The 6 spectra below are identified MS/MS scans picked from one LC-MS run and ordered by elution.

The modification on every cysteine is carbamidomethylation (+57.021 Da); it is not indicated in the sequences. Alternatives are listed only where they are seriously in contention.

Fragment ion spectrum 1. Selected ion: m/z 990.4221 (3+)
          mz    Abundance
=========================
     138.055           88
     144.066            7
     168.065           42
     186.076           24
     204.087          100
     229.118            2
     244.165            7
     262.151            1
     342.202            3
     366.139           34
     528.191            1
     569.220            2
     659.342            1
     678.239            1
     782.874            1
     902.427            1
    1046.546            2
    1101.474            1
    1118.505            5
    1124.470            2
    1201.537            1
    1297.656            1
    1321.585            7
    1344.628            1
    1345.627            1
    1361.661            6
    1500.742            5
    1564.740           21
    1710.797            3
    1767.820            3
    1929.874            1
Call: VELVAM(ox)N(HexNAc4Hex4Fuc1)ETDPK at M+1
Match confidence: 0.90
PTMs: oxidation on M6 and an N-glycan of composition HexNAc4Hex4Fuc1 on N7
Chemical formula: C119H198N18O66S
Species: Mus musculus
Annotated peaks: 204.087 = HexNAc; 138.055 = HexNAc fragment; 168.065 = HexNAc-2H2O; 366.139 = HexHexNAc; 186.076 = HexNAc-H2O; 1564.740 = Y1; 244.165 = y2; 144.066 = HexNAc fragment; 1361.661 = Y0; 1118.505 = b10; 1767.820 = Y2; 1710.797 = Y1+Fuc; 342.202 = b3; 229.118 = b2; 902.427 = b8; 1929.874 = Y3; 782.874 = Y1 2+; 1101.474 = b10-NH3; 528.191 = Hex2HexNAc; 659.342 = b6

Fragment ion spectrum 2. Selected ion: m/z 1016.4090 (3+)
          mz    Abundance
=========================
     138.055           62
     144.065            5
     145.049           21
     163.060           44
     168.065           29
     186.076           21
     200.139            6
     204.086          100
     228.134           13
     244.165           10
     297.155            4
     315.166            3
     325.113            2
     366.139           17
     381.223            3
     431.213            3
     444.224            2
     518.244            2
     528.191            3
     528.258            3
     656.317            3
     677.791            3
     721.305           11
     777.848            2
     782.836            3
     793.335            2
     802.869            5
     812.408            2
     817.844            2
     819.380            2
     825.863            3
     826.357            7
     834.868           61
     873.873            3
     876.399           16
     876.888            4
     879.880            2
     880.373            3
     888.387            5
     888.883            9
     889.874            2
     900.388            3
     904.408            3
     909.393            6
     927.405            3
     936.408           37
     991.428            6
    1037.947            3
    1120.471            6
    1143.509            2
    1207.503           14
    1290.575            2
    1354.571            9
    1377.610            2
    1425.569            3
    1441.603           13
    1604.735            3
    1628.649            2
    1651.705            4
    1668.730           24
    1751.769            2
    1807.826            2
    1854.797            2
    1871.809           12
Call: N(HexNAc2Hex6)LSFSEDGYQM(ox)HPK
Match confidence: 0.90
PTMs: an N-glycan of composition HexNAc2Hex6 on N1 and oxidation on M11
Chemical formula: C124H191N21O65S
Error: +1.5 ppm
Species: Mus musculus
Annotated peaks: 204.086 = HexNAc; 138.055 = HexNAc fragment; 834.868 = Y0 2+; 936.408 = Y1 2+; 168.065 = HexNAc-2H2O; 1668.730 = Y0; 186.076 = HexNAc-H2O; 366.139 = HexHexNAc; 876.399 = y7; 1207.503 = y10; 228.134 = b2; 1441.603 = y12; 1871.809 = Y1; 721.305 = y12 2+; 244.165 = y2; 1354.571 = y11; 991.428 = y8; 200.139 = a2; 1120.471 = y9; 144.065 = HexNAc fragment; 297.155 = b3-H2O; 528.191 = Hex2HexNAc; 677.791 = y11 2+; 1037.947 = Y2 2+; 381.223 = y3; 656.317 = y5; 528.258 = y4; 315.166 = b3; 1425.569 = b12; 444.224 = b4-H2O; 793.335 = b7; 1377.610 = y12-CH4SO; 1143.509 = y10-CH4SO; 812.408 = y7-CH4SO; 1290.575 = y11-CH4SO; 777.848 = y13 2+; 819.380 = y6

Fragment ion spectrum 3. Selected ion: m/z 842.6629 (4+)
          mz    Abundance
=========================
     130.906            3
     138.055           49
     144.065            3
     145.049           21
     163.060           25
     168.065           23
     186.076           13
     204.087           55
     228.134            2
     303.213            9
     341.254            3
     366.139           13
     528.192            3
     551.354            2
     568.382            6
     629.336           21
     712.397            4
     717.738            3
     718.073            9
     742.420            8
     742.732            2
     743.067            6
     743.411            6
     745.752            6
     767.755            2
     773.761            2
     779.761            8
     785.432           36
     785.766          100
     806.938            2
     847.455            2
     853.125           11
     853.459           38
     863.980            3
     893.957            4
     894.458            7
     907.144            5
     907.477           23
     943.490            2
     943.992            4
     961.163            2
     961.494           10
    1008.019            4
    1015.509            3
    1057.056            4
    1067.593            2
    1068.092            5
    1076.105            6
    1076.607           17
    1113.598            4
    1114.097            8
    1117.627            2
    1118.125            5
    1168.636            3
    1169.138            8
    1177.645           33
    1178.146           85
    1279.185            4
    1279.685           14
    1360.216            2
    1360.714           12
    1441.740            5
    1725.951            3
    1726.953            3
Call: KLVQVGIYN(HexNAc2Hex5)GTHVIPNDRK
Match confidence: 0.90
PTMs: an N-glycan of composition HexNAc2Hex5 on N9
Chemical formula: C142H235N31O62
Error: +1.1 ppm
Species: Mus musculus
Annotated peaks: 785.766 = Y1 3+ iso1; 1178.146 = Y1 2+ iso1; 204.087 = HexNAc; 138.055 = HexNAc fragment; 785.432 = Y1 3+; 1177.645 = Y1 2+; 168.065 = HexNAc-2H2O; 629.336 = y5; 366.139 = HexHexNAc; 186.076 = HexNAc-H2O; 853.125 = Y2 3+; 303.213 = y2; 742.420 = y6; 1076.105 = Y0 2+; 568.382 = b5; 907.144 = Y3 3+; 1279.185 = Y2 2+; 144.065 = HexNAc fragment; 717.738 = Y0 3+; 528.192 = Hex2HexNAc; 341.254 = b3; 1360.216 = Y3 2+; 961.163 = Y4 3+; 551.354 = b5-NH3

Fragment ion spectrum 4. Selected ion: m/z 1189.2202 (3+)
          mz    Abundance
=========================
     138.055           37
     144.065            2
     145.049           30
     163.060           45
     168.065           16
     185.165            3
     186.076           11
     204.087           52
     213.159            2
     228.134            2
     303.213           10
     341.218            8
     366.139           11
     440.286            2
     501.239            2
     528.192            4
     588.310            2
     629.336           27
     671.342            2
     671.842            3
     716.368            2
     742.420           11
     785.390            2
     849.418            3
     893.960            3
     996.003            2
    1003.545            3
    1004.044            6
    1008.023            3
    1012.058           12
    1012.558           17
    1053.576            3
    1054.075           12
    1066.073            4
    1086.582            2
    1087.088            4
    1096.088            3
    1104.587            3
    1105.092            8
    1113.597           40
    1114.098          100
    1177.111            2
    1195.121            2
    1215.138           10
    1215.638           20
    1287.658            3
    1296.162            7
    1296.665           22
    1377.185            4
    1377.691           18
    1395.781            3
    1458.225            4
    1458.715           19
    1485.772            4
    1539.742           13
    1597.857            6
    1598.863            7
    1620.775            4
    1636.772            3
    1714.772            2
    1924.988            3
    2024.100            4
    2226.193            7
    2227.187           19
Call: LVQVGIYN(HexNAc2Hex7)GTHVIPNDRK at M+2
Match confidence: 0.90
PTMs: an N-glycan of composition HexNAc2Hex7 on N8
Chemical formula: C148H243N29O71
Species: Mus musculus
Annotated peaks: 1114.098 = Y1 2+ iso1; 204.087 = HexNAc; 1113.597 = Y1 2+; 138.055 = HexNAc fragment; 629.336 = y5; 1296.665 = Y3 2+ iso1; 1215.638 = Y2 2+ iso1; 1458.715 = Y5 2+ iso1; 2227.187 = Y1 iso1; 1377.691 = Y4 2+ iso1; 1012.558 = Y0 2+ iso1; 168.065 = HexNAc-2H2O; 1012.058 = Y0 2+; 186.076 = HexNAc-H2O; 366.139 = HexHexNAc; 742.420 = y6; 1215.138 = Y2 2+; 303.213 = y2; 341.218 = b3; 2226.193 = Y1; 1296.162 = Y3 2+; 1377.185 = Y4 2+; 1458.225 = Y5 2+; 528.192 = Hex2HexNAc; 185.165 = a2; 213.159 = b2; 144.065 = HexNAc fragment; 440.286 = b4

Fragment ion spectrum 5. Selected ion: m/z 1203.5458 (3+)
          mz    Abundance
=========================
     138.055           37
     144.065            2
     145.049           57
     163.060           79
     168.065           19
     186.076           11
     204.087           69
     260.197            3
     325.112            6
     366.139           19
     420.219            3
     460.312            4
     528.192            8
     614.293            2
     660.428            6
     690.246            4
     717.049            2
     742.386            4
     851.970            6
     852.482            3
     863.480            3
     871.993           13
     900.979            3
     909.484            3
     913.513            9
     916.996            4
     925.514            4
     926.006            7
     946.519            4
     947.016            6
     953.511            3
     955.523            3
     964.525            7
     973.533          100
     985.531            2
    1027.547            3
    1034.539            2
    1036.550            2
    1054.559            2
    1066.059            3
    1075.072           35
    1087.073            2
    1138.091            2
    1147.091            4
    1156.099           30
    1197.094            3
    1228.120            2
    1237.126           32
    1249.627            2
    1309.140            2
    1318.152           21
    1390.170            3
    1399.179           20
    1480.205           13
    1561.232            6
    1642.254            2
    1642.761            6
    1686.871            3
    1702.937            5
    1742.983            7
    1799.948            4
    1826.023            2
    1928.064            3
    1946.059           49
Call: KDSPWKQN(HexNAc2Hex9)VSLSILK at M+1
Match confidence: 0.90
PTMs: an N-glycan of composition HexNAc2Hex9 on N8
Chemical formula: C149H247N23O78
Species: Mus musculus
Annotated peaks: 973.533 = Y1 2+; 204.087 = HexNAc; 1946.059 = Y1; 138.055 = HexNAc fragment; 1075.072 = Y2 2+; 1237.126 = Y4 2+; 1156.099 = Y3 2+; 1318.152 = Y5 2+; 366.139 = HexHexNAc; 168.065 = HexNAc-2H2O; 871.993 = Y0 2+; 186.076 = HexNAc-H2O; 528.192 = Hex2HexNAc; 1742.983 = Y0; 660.428 = y6; 460.312 = y4; 742.386 = b6; 260.197 = y2; 614.293 = b5; 717.049 = Y2 3+; 144.065 = HexNAc fragment

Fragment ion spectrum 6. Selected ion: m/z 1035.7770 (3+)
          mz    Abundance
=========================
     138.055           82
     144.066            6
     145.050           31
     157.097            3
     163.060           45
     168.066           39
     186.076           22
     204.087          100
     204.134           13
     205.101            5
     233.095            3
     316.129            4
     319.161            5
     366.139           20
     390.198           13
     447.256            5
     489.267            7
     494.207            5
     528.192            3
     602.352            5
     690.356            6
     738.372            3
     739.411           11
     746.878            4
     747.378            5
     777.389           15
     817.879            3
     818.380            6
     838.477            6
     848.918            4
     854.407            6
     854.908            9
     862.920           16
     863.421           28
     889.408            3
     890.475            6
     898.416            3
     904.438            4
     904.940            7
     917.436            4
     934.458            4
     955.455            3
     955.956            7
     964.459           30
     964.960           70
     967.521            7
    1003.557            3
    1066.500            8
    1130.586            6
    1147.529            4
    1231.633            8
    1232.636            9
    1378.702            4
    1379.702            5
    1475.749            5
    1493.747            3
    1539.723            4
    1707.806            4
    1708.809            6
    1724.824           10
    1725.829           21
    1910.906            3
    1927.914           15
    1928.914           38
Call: TMN(HexNAc2Hex6)FTYEVHLVADGK at M+2
Match confidence: 0.90
PTMs: an N-glycan of composition HexNAc2Hex6 on N3
Chemical formula: C129H203N21O64S
Species: Mus musculus
Annotated peaks: 204.087 = HexNAc; 138.055 = HexNAc fragment; 964.960 = Y1 2+ iso1; 168.066 = HexNAc-2H2O; 1928.914 = Y1 iso1; 964.459 = Y1 2+; 863.421 = Y0 2+ iso1; 186.076 = HexNAc-H2O; 1725.829 = Y0 iso1; 366.139 = HexHexNAc; 862.920 = Y0 2+; 1927.914 = Y1; 390.198 = y4; 204.134 = y2; 739.411 = y7; 1724.824 = Y0; 1232.636 = y11 iso1; 1231.633 = y11; 489.267 = y5; 967.521 = y9; 1130.586 = y10; 144.066 = HexNAc fragment; 838.477 = y8; 602.352 = y6; 747.378 = y13 2+ iso1; 205.101 = a2; 1379.702 = y12 iso1; 494.207 = b4; 319.161 = y3; 1378.702 = y12; 746.878 = y13 2+; 233.095 = b2; 528.192 = Hex2HexNAc

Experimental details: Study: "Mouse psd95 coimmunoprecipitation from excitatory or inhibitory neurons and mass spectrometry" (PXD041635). Organism(s): Mus musculus. The study identifies PSD95-associated proteins in excitatory versus inhibitory neurons of mouse brain. A Cre-dependent PSD95-GFP knock-in was expressed in CaMKII-positive excitatory or vGAT-positive inhibitory neurons, and PSD95 complexes were pulled down with a GFP nanobody for proteomic analysis. Sample conditions: genotype: PSD95-GFP knock-in, Cre in CaMKII excitatory neurons; neuron type: excitatory; extract: GFP nanobody pull-down of PSD95 complexes. Protease for the digest: trypsin. Run on LTQ, fragmented with HCD.